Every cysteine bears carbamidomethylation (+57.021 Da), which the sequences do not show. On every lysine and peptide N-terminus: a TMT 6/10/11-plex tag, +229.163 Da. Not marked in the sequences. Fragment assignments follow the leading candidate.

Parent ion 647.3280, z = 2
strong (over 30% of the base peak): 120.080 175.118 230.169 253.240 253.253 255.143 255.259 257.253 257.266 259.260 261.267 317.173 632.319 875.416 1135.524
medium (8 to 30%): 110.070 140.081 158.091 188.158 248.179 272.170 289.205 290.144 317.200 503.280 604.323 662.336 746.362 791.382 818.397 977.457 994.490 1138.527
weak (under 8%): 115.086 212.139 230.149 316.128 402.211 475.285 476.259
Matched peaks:
y1: 175.118
y2: 272.170
y4: 476.259
y5: 662.336
y6: 791.382
y7: 977.457
b1: 317.200
b2: 503.280
b3: 632.319
b4: 818.397
b5: 875.416
y1-NH3: 158.091
y2-NH3: 255.143
y3-NH3: 402.211
a1: 289.205
a2: 475.285
a3: 604.323
Imm-F: 120.080
cleaved tag: 230.169
Sequences that fit:
* SWEWGFPR (99%)
Mods: only the fixed ones
Chemical formula: C60[13C]4H85N14[15N]O14
Monoisotopic mass: 1292.6505 Da
Mass error: -7.0 ppm
Matched intensity: 41%
Species: Mytilus galloprovincialis

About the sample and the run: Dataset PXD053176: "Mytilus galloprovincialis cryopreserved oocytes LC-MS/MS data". Taxon: Mytilus galloprovincialis. The peptides result from digestion with trypsin. The measurements were made on LTQ Orbitrap Elite.